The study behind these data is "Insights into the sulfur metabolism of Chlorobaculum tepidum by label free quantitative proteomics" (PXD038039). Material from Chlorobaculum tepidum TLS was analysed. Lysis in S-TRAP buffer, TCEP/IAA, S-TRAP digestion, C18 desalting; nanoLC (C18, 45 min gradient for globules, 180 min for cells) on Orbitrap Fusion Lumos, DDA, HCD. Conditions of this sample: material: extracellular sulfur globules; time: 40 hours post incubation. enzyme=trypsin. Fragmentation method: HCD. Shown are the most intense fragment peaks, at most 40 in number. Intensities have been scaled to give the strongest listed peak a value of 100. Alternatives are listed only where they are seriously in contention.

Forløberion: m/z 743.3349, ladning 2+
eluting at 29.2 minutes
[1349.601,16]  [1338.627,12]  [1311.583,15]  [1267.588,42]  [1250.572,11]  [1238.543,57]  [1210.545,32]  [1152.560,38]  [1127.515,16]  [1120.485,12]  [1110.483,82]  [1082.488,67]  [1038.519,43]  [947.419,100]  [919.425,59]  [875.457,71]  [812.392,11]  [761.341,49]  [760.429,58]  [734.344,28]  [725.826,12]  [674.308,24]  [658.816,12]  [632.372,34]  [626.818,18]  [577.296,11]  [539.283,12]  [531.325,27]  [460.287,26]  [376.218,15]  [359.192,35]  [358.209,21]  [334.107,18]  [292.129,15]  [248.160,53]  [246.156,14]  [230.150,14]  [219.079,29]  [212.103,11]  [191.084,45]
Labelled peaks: 191.084: a2; 219.079: b2; 246.156: y2; 334.107: b3; 460.287: y4; 531.325: y5; 632.372: y6; 760.429: y7; 875.457: y8; 1038.519: y9; 1152.560: y10; 1250.572: y11-NH3; 1267.588: y11; 1338.627: y12
Candidate sequences:
1. M[Oxidation]ADNYDQTATLAR (0.99)
Modifications: oxidation on M1; Theoretical neutral mass: 1484.6566 Da; Cleavages seen: 10 of 12; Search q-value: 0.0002; Protein's organism: Chlorobaculum tepidum; Residues the ladder does not order: T10-L11, A12-R13